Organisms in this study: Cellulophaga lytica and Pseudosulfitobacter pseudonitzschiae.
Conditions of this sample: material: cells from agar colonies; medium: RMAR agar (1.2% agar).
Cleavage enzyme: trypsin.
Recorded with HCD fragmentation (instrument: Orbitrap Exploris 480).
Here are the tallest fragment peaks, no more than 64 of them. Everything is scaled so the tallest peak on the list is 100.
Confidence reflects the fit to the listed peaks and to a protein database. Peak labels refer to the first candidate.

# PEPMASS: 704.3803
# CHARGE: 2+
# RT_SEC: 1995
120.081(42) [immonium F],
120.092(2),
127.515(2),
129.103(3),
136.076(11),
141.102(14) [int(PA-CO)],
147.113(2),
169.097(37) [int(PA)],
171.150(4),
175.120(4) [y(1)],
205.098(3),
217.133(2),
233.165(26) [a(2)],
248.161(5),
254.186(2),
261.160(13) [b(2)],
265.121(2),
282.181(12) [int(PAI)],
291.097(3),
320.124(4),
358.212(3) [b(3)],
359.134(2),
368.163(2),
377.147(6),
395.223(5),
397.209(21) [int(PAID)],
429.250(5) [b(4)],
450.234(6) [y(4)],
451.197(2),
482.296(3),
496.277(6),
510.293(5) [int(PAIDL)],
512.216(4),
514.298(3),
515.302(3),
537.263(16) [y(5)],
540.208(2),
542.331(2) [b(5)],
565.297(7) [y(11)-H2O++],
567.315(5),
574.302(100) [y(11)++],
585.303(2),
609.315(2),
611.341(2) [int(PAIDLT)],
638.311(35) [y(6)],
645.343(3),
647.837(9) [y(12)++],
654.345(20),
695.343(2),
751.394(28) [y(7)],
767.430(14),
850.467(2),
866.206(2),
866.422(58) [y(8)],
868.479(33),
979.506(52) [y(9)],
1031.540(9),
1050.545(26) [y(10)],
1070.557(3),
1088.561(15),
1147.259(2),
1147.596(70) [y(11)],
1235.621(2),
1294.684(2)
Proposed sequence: IFPAIDLTSSSTR
Confidence: 0.99
Mods: none | Chemical formula: C62H102N16O21 | Calculated mass: 1406.7405 Da | Mass error: +3.9 ppm | Intensity explained: 75% | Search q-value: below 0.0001 | Source protein: Transcription termination factor Rho (rho, F0RGE0) | Position in protein: 488-500 | Species: Cellulophaga lytica | Precursor neutral mass: 1406.746 Da
Another precursor seems to contribute: GDFGYTISATFTK/2 at m/z 704.35, with y(1) 147.113, y(2) 248.161, b(3) 320.124, b(4) 377.147, y(4) 496.277, b(5) 540.208, y(5) 567.315, y(6) 654.345, y(7) 767.430, y(8) 868.479, y(9) 1031.540, y(10) 1088.561